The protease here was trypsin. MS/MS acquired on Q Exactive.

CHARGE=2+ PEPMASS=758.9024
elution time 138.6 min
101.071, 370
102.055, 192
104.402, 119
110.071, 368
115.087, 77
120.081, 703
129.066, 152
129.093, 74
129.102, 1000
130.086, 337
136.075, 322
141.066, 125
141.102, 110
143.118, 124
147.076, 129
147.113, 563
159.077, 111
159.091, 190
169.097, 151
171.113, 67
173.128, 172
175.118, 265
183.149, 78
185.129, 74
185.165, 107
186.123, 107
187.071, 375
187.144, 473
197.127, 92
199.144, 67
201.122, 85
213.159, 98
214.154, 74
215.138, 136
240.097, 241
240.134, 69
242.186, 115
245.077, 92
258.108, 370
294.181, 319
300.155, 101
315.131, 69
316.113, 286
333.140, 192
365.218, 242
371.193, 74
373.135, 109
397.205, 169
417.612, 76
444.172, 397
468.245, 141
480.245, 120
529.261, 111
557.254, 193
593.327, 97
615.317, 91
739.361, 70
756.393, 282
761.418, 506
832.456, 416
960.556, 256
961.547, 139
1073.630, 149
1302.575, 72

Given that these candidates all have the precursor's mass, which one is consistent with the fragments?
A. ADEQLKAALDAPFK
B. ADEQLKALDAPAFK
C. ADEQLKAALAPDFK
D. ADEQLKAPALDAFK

D. How many b and y ions does each candidate match? 11 for A, 12 for B, 11 for C and 14 for D.

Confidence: 99%
Ions assigned:
- imm Q, 101.071
- imm E, 102.055
- imm F, 120.081
- y1-H2O, 129.102
- y1-NH3, 130.086
- internal AP-CO, 141.102
- y1, 147.113
- a2, 159.077
- internal AP, 169.097
- internal AL, 185.129
- b2, 187.071
- internal EQ-H2O, 240.097
- internal APA, 240.134
- internal LK, 242.186
- internal DE, 245.077
- internal EQ, 258.108
- y2, 294.181
- internal ALD, 300.155
- b3, 316.113
- y3, 365.218
- internal EQL, 371.193
- internal DEQ, 373.135
- internal PALD, 397.205
- b4, 444.172
- internal PALDA, 468.245
- y4, 480.245
- a5, 529.261
- b5, 557.254
- y5, 593.327
- internal PALDAF, 615.317
- b7-NH3, 739.361
- b7, 756.393
- y7, 761.418
- y8, 832.456
- y9, 960.556
- y10, 1073.630